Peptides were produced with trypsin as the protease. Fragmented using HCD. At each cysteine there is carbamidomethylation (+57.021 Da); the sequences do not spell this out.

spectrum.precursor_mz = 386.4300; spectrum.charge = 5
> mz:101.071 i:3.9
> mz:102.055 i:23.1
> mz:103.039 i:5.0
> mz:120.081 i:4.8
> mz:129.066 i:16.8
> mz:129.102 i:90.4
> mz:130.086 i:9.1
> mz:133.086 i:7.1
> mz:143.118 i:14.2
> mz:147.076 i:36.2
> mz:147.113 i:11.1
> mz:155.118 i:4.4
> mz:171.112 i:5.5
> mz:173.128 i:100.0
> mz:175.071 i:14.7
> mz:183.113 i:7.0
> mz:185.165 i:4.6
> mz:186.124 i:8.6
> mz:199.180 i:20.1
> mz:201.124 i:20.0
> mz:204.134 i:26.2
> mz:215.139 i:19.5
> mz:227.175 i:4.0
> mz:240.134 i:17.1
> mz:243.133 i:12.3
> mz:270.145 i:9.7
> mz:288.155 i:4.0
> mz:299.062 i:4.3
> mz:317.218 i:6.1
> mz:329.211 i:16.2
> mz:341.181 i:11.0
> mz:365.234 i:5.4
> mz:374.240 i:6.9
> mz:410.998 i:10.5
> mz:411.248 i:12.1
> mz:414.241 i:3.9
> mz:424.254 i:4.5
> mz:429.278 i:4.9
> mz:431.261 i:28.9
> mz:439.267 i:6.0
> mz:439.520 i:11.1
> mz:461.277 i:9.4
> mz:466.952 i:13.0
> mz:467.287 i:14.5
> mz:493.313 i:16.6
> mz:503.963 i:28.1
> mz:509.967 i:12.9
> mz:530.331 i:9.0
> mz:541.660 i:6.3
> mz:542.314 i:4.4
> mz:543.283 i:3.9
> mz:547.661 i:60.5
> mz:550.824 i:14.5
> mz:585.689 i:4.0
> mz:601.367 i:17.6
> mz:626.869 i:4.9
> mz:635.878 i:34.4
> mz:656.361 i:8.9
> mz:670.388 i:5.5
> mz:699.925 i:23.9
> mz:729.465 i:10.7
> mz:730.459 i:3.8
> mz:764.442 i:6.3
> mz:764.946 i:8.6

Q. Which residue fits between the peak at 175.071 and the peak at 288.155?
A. The gap equals 113.084 and corresponds to leucine or isoleucine (L/I), which has a residue mass of 113.084.

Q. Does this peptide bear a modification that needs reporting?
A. No, none.

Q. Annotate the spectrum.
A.
ion	m/z
y1+ +K	147.113
y2+ +G	204.134
y3+ +L	317.218
y4+ +G	374.240
y5+ +G	431.261
y6+ +V	530.331
y7+ +A	601.367
y8+ +K	729.465
y8++	365.234
y9++ +K	429.278
y11++ +GA	493.313
y11+++	329.211
y12++ +D	550.824
y14++ +GL	635.878
y14+++	424.254
y15++ +K	699.925
y15+++	466.952
y16++ +E	764.442
y16+++	509.967
y17+++ +L	547.661
b2+ +SS	175.071
b3+ +L	288.155
y1-H2O+	129.102
y1-NH3+	130.086
y2-H2O+	186.124
y12-NH3++	542.314
y14-H2O++	626.869
b3-H2O+	270.145
a2+	147.076
int(GA-CO)	101.071
int(GA)	129.066
int(GL-CO)	143.118
int(GL)	171.112
int(SL-CO)	173.128
int(SL-H2O)	183.113
int(LL-CO)	199.180
int(SL)	201.124
int(LE-CO)	215.139
int(LL)	227.175
int(LE)	243.133
imm(E)	102.055
y15+++ isotope	467.287
y16++ isotope	764.946

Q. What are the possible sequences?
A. SSLLEKGLDGAKKAVGGLGK
Match probability: 99%

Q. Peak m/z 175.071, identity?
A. It is b2+ at m/z 175.071: the first 2 residues (SS), charge 1+.

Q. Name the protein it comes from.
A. Dermcidin (DCD, P81605), residues 63 to 82.